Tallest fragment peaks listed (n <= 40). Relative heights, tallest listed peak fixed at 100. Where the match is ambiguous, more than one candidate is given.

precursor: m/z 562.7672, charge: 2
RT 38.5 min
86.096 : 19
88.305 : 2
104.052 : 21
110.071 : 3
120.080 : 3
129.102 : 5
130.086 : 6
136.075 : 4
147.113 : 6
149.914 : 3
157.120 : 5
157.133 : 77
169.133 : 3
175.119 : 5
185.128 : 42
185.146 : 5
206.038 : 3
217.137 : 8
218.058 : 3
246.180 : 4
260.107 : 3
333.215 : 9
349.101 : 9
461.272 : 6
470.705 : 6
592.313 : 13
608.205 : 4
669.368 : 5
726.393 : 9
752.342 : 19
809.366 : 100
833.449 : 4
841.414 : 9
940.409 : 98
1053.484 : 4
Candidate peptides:
- ALMGC(+57.02)MQSVK	99%
Calculated monoisotopic mass: 1123.5188 Da
Precursor error: +0.9 ppm
Explained intensity: 86%
Bond coverage: 9 of 9
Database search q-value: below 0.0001
Protein: Eukaryotic translation initiation factor 3 subunit M (TGME49_217820, A0A125YQV0)
Location: 419-428
Residues whose order the peaks leave open: none
Ion assignments:
ion	m/z
y1	147.11
y2	246.18
y3	333.22
y4	461.27
y5	592.31
y6	752.34
y7	809.37
y8	940.41
y8++	470.71
y9	1053.48
b2	185.13
y1-H2O	129.10
y1-NH3	130.09
a2	157.13
internal GC(+57.02)	218.06
internal MQ	260.11
internal MGC(+57.02)	349.10
L/I immonium	86.10
M immonium	104.05

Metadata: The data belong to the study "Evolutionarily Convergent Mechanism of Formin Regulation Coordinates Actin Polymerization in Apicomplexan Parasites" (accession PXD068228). Sampled organism(s): Toxoplasma gondii ME49. Digestion of the proteins employed trypsin. Spectra from Orbitrap Eclipse.